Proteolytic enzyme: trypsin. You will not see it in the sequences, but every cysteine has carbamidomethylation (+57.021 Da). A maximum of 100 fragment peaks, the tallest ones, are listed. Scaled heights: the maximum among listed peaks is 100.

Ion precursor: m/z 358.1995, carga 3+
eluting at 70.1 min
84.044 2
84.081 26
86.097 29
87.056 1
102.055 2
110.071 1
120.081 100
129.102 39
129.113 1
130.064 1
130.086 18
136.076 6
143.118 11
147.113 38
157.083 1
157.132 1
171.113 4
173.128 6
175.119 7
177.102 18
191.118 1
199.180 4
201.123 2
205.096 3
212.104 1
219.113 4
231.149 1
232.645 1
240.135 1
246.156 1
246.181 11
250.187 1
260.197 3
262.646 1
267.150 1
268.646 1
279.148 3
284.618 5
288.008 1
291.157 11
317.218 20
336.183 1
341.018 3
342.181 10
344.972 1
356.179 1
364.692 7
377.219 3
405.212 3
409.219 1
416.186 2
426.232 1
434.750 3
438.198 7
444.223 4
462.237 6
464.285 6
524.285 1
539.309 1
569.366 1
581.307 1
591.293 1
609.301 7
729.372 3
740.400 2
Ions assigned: Imm-E-H2O = 84.044; Imm-K-NH3 = 84.081; Imm-E = 102.055; Imm-F = 120.081; y1-H2O = 129.102; y1-NH3 = 130.086; int(AV-CO) = 143.118; y1 = 147.113; int(AV) = 171.113; a2 = 177.102; int(FA-CO) = 191.118; b2 = 205.096; int(FA) = 219.113; y4++ = 232.645; y2 = 246.181; y3 = 317.218; int(FKE) = 405.212; y7-NH3++ = 426.232; y7++ = 434.750; b4-H2O = 444.223; b4 = 462.237; y4 = 464.285; a5 = 581.307; b5-H2O = 591.293; b5 = 609.301; y6 = 740.400
Peptide candidates:
  GFKEFFAVK, probability 0.99
PTMs: none; Elemental formula: C54H77N11O12; Theoretical neutral mass: 1071.5753 Da; Mass error: +1.3 ppm; Intensity explained: 71%; Bonds covered: 7 of 8; Measured neutral mass: 1071.577 Da